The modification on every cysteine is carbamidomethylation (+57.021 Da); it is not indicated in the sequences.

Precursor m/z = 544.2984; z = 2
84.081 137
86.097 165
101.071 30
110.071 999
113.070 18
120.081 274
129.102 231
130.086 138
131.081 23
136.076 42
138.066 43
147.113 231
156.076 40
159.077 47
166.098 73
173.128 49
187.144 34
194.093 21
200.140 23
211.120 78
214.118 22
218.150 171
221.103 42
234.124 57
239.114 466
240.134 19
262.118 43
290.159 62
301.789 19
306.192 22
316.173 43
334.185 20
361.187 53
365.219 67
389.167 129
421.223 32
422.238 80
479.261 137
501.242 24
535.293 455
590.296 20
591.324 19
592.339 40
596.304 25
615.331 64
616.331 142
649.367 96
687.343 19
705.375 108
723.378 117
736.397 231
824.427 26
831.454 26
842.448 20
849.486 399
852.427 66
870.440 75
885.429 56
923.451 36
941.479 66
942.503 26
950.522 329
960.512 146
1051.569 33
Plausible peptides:
1) HTLSGLGGFAK [near certain, 99%]
Modifications: none
Chemical formula: C49H78N14O14
Calculated monoisotopic mass: 1086.5822 Da
Precursor error: +0.0 ppm
Explained intensity: 79%
Backbone bonds with an ion: 10 of 10
Protein's organism: Sordaria macrospora
Neutral mass: 1086.582 Da
Matched peaks:
y1	147.113
y2	218.150
y3	365.219
y4	422.238
y5	479.261
y5²⁺	240.134
y6	592.339
y7	649.367
y8	736.397
y9	849.486
y10	950.522
b2	239.114
b8	723.378
b9	870.440
b10	941.479
y1-H2O	129.102
y1-NH3	130.086
y2-H2O	200.140
b2-H2O	221.103
b3-H2O	334.185
b4-H2O	421.223
b6-H2O	591.324
b8-H2O	705.375
b9-H2O	852.427
a2	211.120
a9	842.448
precursor-H2O²⁺	535.293
int(GGF)	262.118
Imm-K-NH3	84.081
Imm-L/I	86.097
Imm-H	110.071
Imm-F	120.081

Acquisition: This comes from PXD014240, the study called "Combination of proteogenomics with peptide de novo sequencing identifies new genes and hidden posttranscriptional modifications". The sample was sourced from Sordaria macrospora. Sample conditions: strain: R19027 (wild type); genotype: wild type; genome: PRJNA391581; material: mycelium; time: 7 days; medium: BMM liquid medium; method: trypsin digestion, pH 8. Enzyme used for proteolysis: trypsin.